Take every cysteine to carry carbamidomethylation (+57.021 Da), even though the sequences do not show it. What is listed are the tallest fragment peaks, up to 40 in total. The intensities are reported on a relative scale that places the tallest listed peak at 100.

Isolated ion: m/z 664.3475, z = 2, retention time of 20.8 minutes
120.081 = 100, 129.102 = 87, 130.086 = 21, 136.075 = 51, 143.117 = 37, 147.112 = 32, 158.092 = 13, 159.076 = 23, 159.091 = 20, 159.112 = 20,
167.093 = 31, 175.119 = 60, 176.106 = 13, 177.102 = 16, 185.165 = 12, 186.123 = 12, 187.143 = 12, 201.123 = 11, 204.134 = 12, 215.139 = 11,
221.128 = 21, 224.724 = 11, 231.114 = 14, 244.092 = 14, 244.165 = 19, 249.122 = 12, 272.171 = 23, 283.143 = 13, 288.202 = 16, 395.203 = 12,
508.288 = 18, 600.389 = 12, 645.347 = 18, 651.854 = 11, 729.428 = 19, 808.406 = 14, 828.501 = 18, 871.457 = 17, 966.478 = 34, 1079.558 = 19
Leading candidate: FTLGTYHIYGR
Certainty: highly likely, 90%
Other contenders: -
PTMs: none
Monoisotopic mass: 1326.6721 Da
Bond coverage: 7 of 10
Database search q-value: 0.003
Residues the ladder does not order: F1-T2, G4-T5, Y9-G10
Peak labels: y1 +R 175.12, y3 +YG 395.20, y4 +I 508.29, y5 +H 645.35, y6 +Y 808.41, y8 +GT 966.48, y9 +L 1079.56, b2 +FT 249.12, y1-NH3 158.09, b2-H2O 231.11, a2 221.13, int GT 159.08, int TL-CO 187.14, int TL 215.14, immonium F 120.08, immonium Y 136.08

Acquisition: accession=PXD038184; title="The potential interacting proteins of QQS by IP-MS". This sample is of Arabidopsis thaliana origin. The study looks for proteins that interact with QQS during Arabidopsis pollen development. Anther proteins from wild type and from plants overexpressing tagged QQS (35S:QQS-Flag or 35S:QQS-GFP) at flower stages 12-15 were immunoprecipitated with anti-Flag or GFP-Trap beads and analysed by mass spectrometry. Sample conditions: material: anthers; time: flower stage 12-15; extract: immunoprecipitate. Proteins were digested with trypsin. Instrument: LTQ; fragmentation: HCD.